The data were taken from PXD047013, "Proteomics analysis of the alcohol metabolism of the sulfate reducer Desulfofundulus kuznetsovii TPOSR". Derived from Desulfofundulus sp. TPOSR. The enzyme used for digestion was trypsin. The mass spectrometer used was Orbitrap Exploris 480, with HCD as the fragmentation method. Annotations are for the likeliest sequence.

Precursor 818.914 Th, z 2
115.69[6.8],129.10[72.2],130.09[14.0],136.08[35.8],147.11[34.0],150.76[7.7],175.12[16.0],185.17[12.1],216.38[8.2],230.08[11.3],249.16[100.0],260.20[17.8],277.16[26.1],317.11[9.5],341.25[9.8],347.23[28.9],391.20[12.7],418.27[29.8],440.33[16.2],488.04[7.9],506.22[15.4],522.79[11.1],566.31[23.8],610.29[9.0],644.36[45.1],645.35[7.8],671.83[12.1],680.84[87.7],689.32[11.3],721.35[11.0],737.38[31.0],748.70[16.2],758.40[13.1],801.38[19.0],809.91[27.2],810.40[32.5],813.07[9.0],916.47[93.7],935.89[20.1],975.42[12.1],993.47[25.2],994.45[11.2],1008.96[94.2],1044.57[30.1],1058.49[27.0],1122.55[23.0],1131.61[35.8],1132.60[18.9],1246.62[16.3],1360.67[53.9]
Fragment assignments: 147.11 (y1), 260.20 (y2), 347.23 (y3), 418.27 (y4), 644.36 (y6), 758.40 (y7), 916.47 (y9), 1044.57 (y10), 522.79 (y10^2+), 1131.61 (y11), 566.31 (y11^2+), 1246.62 (y12), 1360.67 (y13), 680.84 (y13^2+), 737.38 (y14^2+), 277.16 (b2), 391.20 (b3), 506.22 (b4), 721.35 (b6), 993.47 (b9), 610.29 (b11^2+), 689.32 (b13^2+), 129.10 (y1-H2O), 130.09 (y1-NH3), 671.83 (y13-H2O^2+), 249.16 (a2), 809.91 (parent-H2O^2+), 810.40 (parent-NH3^2+), 230.08 (int. ND), 317.11 (int. NDS), 136.08 (imm. Y)
First choice: YINDSKGTNPEASIK
ID confidence: secure, 99%
Share of listed intensity explained: 74%
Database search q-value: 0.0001
Measured neutral mass: 1635.813 Da
Stretches of unproven order: G7-T8, P10-E11